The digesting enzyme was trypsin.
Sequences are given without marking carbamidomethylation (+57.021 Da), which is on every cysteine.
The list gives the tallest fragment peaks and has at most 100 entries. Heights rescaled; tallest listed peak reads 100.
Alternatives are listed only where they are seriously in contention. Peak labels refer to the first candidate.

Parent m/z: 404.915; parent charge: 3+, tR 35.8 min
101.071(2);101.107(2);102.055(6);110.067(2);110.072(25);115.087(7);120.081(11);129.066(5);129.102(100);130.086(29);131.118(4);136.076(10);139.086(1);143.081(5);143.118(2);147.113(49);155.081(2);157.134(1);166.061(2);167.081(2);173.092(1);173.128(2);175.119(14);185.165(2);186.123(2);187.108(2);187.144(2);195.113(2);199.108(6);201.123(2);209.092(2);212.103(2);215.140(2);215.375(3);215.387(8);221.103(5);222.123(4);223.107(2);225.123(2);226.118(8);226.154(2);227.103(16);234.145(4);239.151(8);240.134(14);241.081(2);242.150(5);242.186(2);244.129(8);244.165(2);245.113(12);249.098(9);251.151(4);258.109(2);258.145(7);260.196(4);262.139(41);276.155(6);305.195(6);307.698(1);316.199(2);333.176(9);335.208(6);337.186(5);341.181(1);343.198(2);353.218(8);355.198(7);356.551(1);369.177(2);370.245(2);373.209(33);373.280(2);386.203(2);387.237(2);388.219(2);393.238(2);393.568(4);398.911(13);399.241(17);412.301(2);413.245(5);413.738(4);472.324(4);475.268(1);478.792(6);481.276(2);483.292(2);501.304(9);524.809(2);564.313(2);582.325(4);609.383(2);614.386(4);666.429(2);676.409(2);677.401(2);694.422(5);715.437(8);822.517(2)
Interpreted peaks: 147.113 -> y1+, 276.155 -> y2+, 373.209 -> y3+, 187.108 -> y3++, 501.304 -> y4+, 614.386 -> y5+, 307.698 -> y5++, 715.437 -> y6+, 478.792 -> y8++, 370.245 -> b3+, 129.102 -> y1-H2O+, 130.086 -> y1-NH3+, 258.145 -> y2-H2O+, 355.198 -> y3-H2O+, 483.292 -> y4-H2O+, 242.150 -> y4-H2O++, 413.245 -> y7-H2O++, 413.738 -> y7-NH3++, 239.151 -> b2-H2O+, 240.134 -> b2-NH3+, 120.081 -> b2-H2O++, 353.218 -> b3-NH3+, 481.276 -> b4-NH3+, 582.325 -> b5-NH3+, 694.422 -> b6-H2O+, 822.517 -> b7-H2O+, 524.809 -> b9-H2O++, 101.071 -> a1+, 398.911 -> prec-H2O+++, 399.241 -> prec-NH3+++, 343.198 -> int(LQT), 101.107 -> Imm-K, 102.055 -> Imm-E
Putative IDs:
1. QKLQTLKPEK (confidence 99%)
Modifications: none; Chemical formula: C54H97N15O16; Theoretical neutral mass: 1211.7238 Da; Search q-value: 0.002; Neutral mass: 1211.723 Da; Residues whose order the peaks leave open: Q1-K2